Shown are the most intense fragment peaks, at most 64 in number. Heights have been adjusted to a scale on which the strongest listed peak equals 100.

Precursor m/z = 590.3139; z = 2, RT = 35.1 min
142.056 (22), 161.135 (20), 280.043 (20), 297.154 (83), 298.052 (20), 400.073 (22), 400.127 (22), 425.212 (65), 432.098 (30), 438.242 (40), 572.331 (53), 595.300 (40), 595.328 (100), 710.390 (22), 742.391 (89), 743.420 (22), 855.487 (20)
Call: [-17.0265]-QGGVLFGLYSR
Confidence: very likely
Alternative assignments: none found
Modified residues: cyclisation to pyroglutamate on the N-terminus | Chemical formula: C55H82N14O15 | Measured neutral mass: 1178.613 Da | Residues whose order the peaks leave open: Q1-V4, G7-L8, Y9-R11
Annotated peaks:
142.056 22 unknown
161.135 20 unknown
280.043 20 unknown
297.154 83 unknown
298.052 20 unknown
400.073 22 unknown
400.127 22 unknown
425.212 65 y3
432.098 30 unknown
438.242 40 b5
572.331 53 unknown
595.300 40 unknown
595.328 100 y5
710.390 22 unknown
742.391 89 y6
743.420 22 unknown
855.487 20 y7

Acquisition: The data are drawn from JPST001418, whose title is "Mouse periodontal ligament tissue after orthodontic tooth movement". Sample origin: Mus musculus. PFA-fixed, EDTA-decalcified cryosections, laser microdissection; SDS extraction, in-gel trypsin digestion; nanoLC C18 40-min gradient on TripleTOF 5600+, data-dependent acquisition, triplicate injections; Mascot search, spectral counting. Experimental condition: strain: C57BL/6J; material: periodontal ligament, distal side (tension); treatment: orthodontic tooth movement (Ni-Ti coil spring, 25 gf); time: 14 days. Proteolysis: trypsin. Spectra were acquired on TripleTOF 5600.